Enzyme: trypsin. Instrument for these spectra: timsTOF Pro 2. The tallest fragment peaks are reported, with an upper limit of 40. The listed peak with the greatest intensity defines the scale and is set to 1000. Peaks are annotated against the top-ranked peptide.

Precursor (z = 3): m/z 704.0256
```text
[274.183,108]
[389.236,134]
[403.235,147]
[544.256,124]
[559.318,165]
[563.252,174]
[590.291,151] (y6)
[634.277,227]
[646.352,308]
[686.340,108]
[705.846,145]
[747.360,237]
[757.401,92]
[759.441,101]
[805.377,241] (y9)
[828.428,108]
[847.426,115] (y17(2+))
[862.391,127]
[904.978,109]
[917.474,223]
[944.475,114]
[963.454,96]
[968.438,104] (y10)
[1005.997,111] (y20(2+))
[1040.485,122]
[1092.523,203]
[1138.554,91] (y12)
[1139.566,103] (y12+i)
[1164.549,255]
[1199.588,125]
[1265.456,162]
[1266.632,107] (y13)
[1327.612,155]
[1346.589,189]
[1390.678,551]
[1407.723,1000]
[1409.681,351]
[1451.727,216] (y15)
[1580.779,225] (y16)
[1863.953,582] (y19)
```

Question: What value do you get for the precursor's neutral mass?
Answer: 2109.055 Da, i.e. (m/z − 1.00728) × 3.

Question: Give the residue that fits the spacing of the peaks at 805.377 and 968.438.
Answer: The observed gap, 163.061, agrees with the residue mass of tyrosine (Y), 163.063.

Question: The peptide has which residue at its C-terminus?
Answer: R, arginine.

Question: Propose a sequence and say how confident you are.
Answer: VM[+15.9949]GLIEGQKVAYGGTGDAATR 0.99